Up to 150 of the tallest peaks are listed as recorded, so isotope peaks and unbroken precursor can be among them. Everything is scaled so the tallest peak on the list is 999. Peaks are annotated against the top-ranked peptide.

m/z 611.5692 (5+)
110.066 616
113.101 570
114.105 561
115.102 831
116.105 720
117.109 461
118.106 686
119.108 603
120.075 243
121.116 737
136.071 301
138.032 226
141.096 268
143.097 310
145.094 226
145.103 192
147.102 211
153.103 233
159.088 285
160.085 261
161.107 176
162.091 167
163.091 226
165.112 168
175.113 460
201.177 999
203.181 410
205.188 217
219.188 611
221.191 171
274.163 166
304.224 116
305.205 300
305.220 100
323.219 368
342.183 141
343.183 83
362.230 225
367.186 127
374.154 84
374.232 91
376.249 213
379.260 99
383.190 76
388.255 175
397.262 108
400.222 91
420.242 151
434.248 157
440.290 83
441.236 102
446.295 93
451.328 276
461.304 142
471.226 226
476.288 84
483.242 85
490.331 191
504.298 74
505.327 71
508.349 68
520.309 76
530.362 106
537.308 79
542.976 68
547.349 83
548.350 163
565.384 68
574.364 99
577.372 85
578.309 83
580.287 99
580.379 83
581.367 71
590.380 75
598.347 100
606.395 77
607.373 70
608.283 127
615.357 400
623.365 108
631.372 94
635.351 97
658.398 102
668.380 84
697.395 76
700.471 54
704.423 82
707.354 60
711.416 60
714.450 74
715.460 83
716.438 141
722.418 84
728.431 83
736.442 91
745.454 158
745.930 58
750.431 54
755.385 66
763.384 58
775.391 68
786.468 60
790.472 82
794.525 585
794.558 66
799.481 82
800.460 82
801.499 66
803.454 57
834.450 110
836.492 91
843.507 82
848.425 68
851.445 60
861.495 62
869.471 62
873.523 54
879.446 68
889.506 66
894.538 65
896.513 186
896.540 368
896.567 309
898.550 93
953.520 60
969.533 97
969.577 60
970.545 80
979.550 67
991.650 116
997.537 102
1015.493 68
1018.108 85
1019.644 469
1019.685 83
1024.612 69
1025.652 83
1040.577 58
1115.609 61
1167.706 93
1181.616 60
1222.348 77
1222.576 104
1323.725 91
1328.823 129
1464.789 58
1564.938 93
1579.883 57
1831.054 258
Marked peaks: 114.11 -> tag reporter | 115.10 -> tag reporter | 116.11 -> tag reporter | 117.11 -> tag reporter | 118.11 -> tag reporter | 119.11 -> tag reporter | 121.12 -> tag reporter | 362.23 -> b1 | 400.22 -> y3-NH3 | 446.30 -> b3++ | 542.98 -> b9+++ | 607.37 -> b6++ | 615.36 -> y5 | 714.45 -> y10++ | 728.43 -> y6 | 736.44 -> b8-H2O++ | 794.53 -> b2 | 799.48 -> y7 | 896.51 -> y8 | 991.65 -> a4 | 1019.64 -> b4 | 1328.82 -> y9 | 1564.94 -> y11
What it could be:
#1 [iTRAQ8plex]-GK[iTRAQ8plex]PQPPFEHVK[iTRAQ8plex]PALPTLER, high
Mods: an iTRAQ 8-plex tag on the N-terminus, an iTRAQ 8-plex tag on K2 and an iTRAQ 8-plex tag on K11
Elemental formula: C120[13C]21H229N36[15N]3O35
Calculated monoisotopic mass: 3052.7954 Da
Backbone bonds with an ion: 12 of 18
Precursor neutral mass: 3052.810 Da

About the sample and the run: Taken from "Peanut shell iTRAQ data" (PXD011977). The sample originates from Arachis hypogaea. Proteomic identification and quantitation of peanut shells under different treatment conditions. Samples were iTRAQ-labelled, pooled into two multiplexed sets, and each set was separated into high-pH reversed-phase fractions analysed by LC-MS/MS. Sample conditions: run type: fraction series; material: shell; extract: high-pH reversed-phase peptide fraction; itraq channels: mixed treatment conditions. Proteins were subjected to digestion with trypsin. Acquired on TripleTOF 5600.